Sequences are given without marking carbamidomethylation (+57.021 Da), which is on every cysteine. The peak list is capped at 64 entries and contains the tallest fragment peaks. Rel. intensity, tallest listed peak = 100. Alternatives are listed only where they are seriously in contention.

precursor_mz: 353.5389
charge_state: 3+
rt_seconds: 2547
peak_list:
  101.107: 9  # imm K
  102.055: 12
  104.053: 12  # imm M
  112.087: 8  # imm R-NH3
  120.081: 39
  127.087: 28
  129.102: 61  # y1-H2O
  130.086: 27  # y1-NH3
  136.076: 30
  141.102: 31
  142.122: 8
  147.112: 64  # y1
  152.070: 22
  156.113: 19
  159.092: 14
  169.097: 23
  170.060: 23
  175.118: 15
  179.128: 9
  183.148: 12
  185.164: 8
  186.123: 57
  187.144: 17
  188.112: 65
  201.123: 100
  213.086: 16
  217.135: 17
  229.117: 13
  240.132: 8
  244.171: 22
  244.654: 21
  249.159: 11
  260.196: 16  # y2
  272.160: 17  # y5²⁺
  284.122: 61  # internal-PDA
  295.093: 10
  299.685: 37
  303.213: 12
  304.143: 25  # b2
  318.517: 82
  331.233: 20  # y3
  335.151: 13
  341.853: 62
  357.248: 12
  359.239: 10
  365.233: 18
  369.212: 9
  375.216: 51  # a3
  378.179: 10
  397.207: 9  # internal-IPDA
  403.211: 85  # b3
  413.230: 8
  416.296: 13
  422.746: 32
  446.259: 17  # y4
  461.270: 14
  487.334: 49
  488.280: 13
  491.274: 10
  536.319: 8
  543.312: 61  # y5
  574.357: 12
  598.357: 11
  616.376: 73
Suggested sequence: RM[+15.9949]VIPDALK
Probability: 99%
Not ruled out: none in contention
Molecular formula: C46H83N13O13S
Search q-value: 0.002
Measured neutral mass: 1057.595 Da

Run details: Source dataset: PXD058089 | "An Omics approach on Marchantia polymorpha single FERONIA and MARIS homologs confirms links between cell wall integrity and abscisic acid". Organism(s): Marchantia polymorpha. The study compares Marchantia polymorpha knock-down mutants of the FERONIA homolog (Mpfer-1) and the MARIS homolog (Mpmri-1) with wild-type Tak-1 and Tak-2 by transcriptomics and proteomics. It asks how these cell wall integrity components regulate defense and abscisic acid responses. Sample conditions: run type: fraction series; material: thallus with rhizoids; pooled conditions: Tak-1, Tak-2, Mpfer-1, Mpmri-1; extract: strong cation exchange fractionation; fraction: SCX fraction 8. Cleaved with trypsin. Instrument = Q Exactive Plus; fragmentation = HCD.